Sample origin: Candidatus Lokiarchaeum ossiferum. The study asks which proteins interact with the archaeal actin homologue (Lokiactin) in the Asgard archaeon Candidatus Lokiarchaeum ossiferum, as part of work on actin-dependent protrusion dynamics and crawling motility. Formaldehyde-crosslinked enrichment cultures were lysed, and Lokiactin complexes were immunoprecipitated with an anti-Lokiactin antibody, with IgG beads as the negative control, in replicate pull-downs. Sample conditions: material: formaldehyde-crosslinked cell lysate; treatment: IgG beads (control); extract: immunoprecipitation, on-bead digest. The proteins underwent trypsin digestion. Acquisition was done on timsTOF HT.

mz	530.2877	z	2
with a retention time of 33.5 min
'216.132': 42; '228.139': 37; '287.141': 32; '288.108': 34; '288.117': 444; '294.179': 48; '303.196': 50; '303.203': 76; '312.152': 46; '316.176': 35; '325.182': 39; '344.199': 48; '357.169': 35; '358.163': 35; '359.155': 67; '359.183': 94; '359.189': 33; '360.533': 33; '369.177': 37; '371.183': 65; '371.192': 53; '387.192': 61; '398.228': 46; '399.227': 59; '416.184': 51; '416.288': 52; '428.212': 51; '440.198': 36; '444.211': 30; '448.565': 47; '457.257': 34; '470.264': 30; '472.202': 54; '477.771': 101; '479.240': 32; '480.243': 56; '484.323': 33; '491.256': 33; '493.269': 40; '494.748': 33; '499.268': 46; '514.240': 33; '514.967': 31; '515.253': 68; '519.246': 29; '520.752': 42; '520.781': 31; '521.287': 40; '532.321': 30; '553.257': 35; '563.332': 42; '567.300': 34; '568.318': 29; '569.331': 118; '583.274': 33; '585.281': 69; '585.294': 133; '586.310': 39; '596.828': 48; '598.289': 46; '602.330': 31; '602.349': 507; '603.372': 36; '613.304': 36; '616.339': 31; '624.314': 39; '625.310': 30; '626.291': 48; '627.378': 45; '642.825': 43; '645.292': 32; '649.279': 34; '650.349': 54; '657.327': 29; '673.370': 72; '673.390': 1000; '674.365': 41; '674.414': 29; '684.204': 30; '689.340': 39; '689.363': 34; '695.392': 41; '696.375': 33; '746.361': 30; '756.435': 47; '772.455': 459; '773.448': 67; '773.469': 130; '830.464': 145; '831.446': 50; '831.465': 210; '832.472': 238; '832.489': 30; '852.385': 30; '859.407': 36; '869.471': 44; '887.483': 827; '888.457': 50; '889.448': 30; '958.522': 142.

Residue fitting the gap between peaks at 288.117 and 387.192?
Gap of 99.075 observed, consistent with residue mass 99.068 for valine (V).

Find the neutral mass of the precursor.
1058.561 Da [(m/z − 1.00728) × 2].

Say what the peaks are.
303.203  y3 +VGK
416.288  y4 +L
602.349  y6 +AD
673.390  y7 +A
772.455  y8 +V
887.483  y9 +D
958.522  y10 +A
288.117  b3 +TAD
387.192  b4 +V
869.471  y9-H2O
369.177  b4-H2O
521.287  p-H2O++
371.192  AADL internal
399.227  ADLV internal

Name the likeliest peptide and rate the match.
TADVAADLVGK, confident

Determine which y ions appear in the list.
y3, y4, y6, y7, y8, y9 and y10.

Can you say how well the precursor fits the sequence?
The calculated m/z equals 530.2877; accordingly, the error equals +0.1 ppm.